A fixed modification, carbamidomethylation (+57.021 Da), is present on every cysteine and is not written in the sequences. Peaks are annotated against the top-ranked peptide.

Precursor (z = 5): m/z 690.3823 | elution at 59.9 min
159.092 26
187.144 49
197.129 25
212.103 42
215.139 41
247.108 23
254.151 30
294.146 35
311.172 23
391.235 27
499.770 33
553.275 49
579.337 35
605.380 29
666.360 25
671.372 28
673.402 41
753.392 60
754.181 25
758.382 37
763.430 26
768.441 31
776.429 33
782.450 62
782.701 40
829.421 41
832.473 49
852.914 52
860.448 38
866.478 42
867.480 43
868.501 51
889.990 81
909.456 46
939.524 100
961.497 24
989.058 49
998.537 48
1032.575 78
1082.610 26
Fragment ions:
mz,ion
187.144,a2
197.129,b2-H2O
215.139,b2
254.151,b3-H2O
311.172,PNV internal
832.473,y15++
889.990,y16++
939.524,y17++
989.058,y18++
1032.575,y19++
Sequence: LTGMAFRVPTPNVSVVDLTVRLGKGATYDEIK - possible, 60%
Precursor neutral mass: 3446.875 Da

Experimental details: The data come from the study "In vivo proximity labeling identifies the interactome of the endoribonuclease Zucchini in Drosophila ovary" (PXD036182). Material from Drosophila melanogaster was analysed. Ovaries lysed in SDS, acetone precipitated, urea denatured, reduced, alkylated, trypsin digested; biotinylated peptides enriched on streptavidin beads and eluted with acetonitrile/TFA; label-free LC-MS/MS on Orbitrap Eclipse. Experimental condition: material: ovary; genotype: transgenic Zucchini-TurboID; treatment: bait: Zucchini-TurboID; extract: streptavidin-enriched biotinylated peptides. The protease here was trypsin. Measured on Orbitrap Eclipse (HCD).